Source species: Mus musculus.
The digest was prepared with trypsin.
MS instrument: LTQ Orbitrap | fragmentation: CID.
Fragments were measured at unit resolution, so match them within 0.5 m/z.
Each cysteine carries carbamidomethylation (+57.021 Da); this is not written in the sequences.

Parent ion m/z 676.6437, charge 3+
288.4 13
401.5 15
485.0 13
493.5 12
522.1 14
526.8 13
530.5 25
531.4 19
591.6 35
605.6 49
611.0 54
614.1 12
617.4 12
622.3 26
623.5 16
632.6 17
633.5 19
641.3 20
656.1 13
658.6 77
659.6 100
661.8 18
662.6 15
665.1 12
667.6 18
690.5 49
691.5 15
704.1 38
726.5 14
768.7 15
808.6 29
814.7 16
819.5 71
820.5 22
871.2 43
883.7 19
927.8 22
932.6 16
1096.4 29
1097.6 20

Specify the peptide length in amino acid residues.
It contains 15 residues.

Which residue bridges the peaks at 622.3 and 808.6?
Spacing 186.3 -> tryptophan (W), residue mass 186.1.

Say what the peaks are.
y2 +LR at 288.4, y3 +L at 401.5, y4 +E at 530.5, y5 +C at 690.5, y6 +E at 819.5, y7 +I at 932.6, y9 2+ +CQ at 611.0, y10 2+ +W at 704.1, y11 2+ +E at 768.7, y13 2+ +TE at 883.7, b4 at 493.5, b5 +E at 622.3, b6 +W at 808.6, b7 2+ +C at 485.0, b8 +Q at 1096.4, b9 2+ +I at 605.6, b12 2+ +ECE at 814.7, b13 2+ +L at 871.2, b14 2+ +L at 927.8, y8-H2O 2+ at 522.1, y5 isotope at 691.5, y6 isotope at 820.5, b8 isotope at 1097.6

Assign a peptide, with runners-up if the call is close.
YVTEEWCQIECELLR
Confidence: high, 99%